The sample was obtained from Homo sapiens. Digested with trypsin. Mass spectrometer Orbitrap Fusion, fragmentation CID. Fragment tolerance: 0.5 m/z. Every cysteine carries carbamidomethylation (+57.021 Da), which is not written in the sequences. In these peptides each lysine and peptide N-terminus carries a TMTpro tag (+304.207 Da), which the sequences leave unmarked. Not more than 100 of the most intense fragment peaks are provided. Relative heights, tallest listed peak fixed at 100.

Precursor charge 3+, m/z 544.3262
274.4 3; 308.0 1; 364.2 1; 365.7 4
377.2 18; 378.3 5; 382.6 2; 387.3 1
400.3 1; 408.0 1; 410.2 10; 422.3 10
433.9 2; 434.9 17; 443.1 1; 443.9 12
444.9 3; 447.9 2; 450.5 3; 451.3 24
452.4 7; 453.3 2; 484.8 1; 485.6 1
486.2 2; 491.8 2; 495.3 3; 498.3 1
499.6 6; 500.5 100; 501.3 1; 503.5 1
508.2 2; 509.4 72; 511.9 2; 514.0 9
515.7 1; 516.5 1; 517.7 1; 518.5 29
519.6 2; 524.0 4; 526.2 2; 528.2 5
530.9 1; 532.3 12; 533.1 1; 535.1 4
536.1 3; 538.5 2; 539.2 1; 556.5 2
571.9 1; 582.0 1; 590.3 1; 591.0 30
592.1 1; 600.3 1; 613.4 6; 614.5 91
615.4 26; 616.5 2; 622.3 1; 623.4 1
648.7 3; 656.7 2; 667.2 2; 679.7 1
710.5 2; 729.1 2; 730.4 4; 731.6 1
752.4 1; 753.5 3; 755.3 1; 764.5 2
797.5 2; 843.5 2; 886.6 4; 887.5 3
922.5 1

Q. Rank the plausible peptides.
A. INPTSSLYK
Match probability: 99%

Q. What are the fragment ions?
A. b4^2 at 365.7, b6-18^2 at 443.9, y1 at 451.3, y1 M+1 at 452.4, b7-18^2 at 500.5, b7^2 at 509.4, b2 at 532.3, b8^2 at 591.0, y2 at 614.5, y2 M+1 at 615.4, y3-17 at 710.5, b4 at 730.4, b4 M+1 at 731.6

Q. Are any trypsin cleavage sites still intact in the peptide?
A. None present.

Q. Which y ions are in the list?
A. y1 and y2.

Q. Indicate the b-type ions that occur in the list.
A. b2, b4, b7 and b8.

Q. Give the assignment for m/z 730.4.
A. m/z 730.4 is identified as b4, representing the first 4 residues (INPT), charge 1+.